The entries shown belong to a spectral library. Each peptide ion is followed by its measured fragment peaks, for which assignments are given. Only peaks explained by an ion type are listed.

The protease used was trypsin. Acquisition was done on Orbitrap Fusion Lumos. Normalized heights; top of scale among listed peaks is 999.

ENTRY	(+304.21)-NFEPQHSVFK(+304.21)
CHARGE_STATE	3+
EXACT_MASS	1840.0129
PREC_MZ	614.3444
No.	mass/charge	Abund	ion
1	110.071	767	imm. H
2	225.098	73	int. HS
3	226.118	93	int. PQ
4	305.215	120	tag ion
5	324.167	28	int. HSV
6	363.178	33	int. PQH
7	419.258	217	b1
8	451.320	507	y1
9	452.272	115	y5-H2O²⁺
10	461.275	82	y5²⁺
11	529.273	163	b6²⁺
12	563.784	182	b7-H2O²⁺
13	566.326	296	b2
14	572.789	156	b7²⁺
15	598.389	560	y2
16	667.374	145	a3
17	695.368	999	b3
18	697.456	292	y3
19	784.488	458	y4
20	792.419	74	b4
21	892.484	139	a5
22	920.479	481	b5
23	1146.664	58	y7
//
Estimated confidence: 99%

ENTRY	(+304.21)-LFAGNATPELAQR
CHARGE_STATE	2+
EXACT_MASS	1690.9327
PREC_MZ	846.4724
No.	mass/charge	Abund	ion
1	175.119	281	y1
2	286.150	91	y2-NH3
3	303.177	64	y2
4	305.214	307	tag ion
5	340.186	131	int. PEL
6	357.188	85	y3-NH3
7	374.215	95	y3
8	390.303	494	a1
9	411.223	78	int. PELA
10	418.299	999	b1
11	487.298	412	y4
12	537.373	87	a2
13	539.282	52	int. PELAQ
14	565.367	414	b2
15	636.404	267	b3
16	693.427	139	b4
17	696.367	145	y6-NH3
18	713.393	363	y6
19	807.471	179	b5
20	837.967	142	parent-NH3²⁺
21	878.504	227	b6
22	962.531	76	b7-NH3
23	979.553	299	b7
24	980.555	352	b7 M+1
25	999.518	76	y9
26	1056.541	287	y10
27	1127.580	278	y11
28	1205.644	75	b9
29	1274.648	427	y12
//
Estimated confidence: 99%

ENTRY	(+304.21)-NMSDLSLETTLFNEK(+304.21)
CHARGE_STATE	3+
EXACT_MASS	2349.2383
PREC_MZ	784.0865
No.	mass/charge	Abund	ion
1	201.123	105	int. LS
2	215.138	67	int. TL
3	243.133	115	int. LE
4	305.214	115	tag ion
5	330.165	77	int. SLE
6	391.161	32	int. FNE
7	419.257	132	b1
8	451.319	687	y1
9	550.297	179	b2
10	562.350	109	y2-H2O
11	580.362	438	y2
12	637.329	192	b3
13	677.378	155	y3-NH3
14	694.404	801	y3
15	734.344	46	b4-H2O
16	752.355	999	b4
17	823.463	37	y4-H2O
18	824.446	161	y4-NH3
19	841.473	817	y4
20	865.439	526	b5
21	924.474	35	a6
22	934.460	929	b6-H2O
23	952.471	879	b6
24	954.566	145	y5
25	1037.561	48	a7
26	1047.543	150	b7-H2O
27	1055.606	78	y6
28	1065.556	284	b7
29	1156.648	50	y7
30	1194.596	261	b8
31	1277.635	44	b9-H2O
32	1295.646	37	b9
33	1378.680	68	b10-H2O
//
Estimated confidence: 99%

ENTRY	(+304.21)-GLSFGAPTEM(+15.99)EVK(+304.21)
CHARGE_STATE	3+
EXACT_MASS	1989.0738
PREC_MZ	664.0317
No.	mass/charge	Abund	ion
1	305.214	180	tag ion
2	310.140	89	int. PTE-H2O
3	328.150	72	int. PTE
4	451.320	999	y1
5	475.184	68	int. PTEM(+15.99)
6	475.320	105	b2
7	544.340	68	b3-H2O
8	550.388	356	y2
9	562.352	259	b3
10	577.308	156	y7²⁺
11	661.425	227	y3-H2O
12	679.431	269	y3
13	709.421	104	b4
14	762.469	140	y4-CH4SO
15	766.442	559	b5
16	809.482	224	a6
17	826.466	77	y4
18	837.478	794	b6
19	891.513	47	y5-CH4SO
20	955.509	51	y5
//
Estimated confidence: 98%

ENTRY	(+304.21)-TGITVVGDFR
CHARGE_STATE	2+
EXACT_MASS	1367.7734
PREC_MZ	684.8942
No.	mass/charge	Abund	ion
1	175.118	78	y1
2	305.160	68	y2-NH3
3	305.214	41	tag ion
4	322.186	999	y2
5	406.263	55	b1
6	463.286	37	b2
7	477.209	24	y4-NH3
8	548.373	43	a3
9	576.279	18	y5-NH3
10	576.366	89	b3
11	593.303	29	y5
12	659.406	42	b4-H2O
13	675.887	34	parent-H2O²⁺
14	677.414	126	b4
15	692.370	25	y6
16	748.485	21	a5
17	758.471	43	b5-H2O
18	776.483	109	b5
19	793.418	33	y7
20	875.548	58	b6
21	963.523	78	y9
22	1047.599	261	b8
//
Estimated confidence: 99%